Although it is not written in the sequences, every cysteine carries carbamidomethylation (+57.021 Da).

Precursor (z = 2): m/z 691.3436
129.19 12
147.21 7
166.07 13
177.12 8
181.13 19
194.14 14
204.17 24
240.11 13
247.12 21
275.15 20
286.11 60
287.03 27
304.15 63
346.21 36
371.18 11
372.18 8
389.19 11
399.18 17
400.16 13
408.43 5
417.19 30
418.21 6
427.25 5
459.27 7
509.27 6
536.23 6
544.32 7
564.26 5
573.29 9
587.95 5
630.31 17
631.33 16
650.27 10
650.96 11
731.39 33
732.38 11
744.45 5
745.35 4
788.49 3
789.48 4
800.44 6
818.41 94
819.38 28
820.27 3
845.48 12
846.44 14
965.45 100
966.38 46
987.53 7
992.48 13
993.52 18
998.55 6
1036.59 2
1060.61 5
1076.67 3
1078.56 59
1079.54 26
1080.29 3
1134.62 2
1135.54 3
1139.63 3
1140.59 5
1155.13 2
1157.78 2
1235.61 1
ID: (+42.01)-NM(+15.99)LFSGTNIAAGK
Probability: 75%
Also possible: none
Peak labels:
ion	m/z
y(1)	147.21
y(2)	204.17
y(3)	275.15
y(4)	346.21
y(5)	459.27
y(6)	573.29
y(8)	731.39
y(9)	818.41
y(10)	965.45
y(11)	1078.56
b(2)	304.15
b(3)	417.19
b(4)	564.26
b(9)	1036.59
b(12)	1235.61
y(9)-H2O	800.44
y(11)-H2O	1060.61
b(2)-H2O	286.11
b(3)-H2O	399.18
a(3)	389.19
a(4)	536.23
b(3) M+1	418.21
y(8) M+1	732.38
y(9) M+1	819.38
y(10) M+1	966.38
y(11) M+1	1079.54

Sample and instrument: The sample was sourced from Danio rerio. Conditions of this sample: material: extracellular vesicles. Enzyme: trypsin. Data were collected with HCD fragmentation on LTQ Orbitrap. Low-resolution MS/MS; allow 0.5 m/z on fragment masses.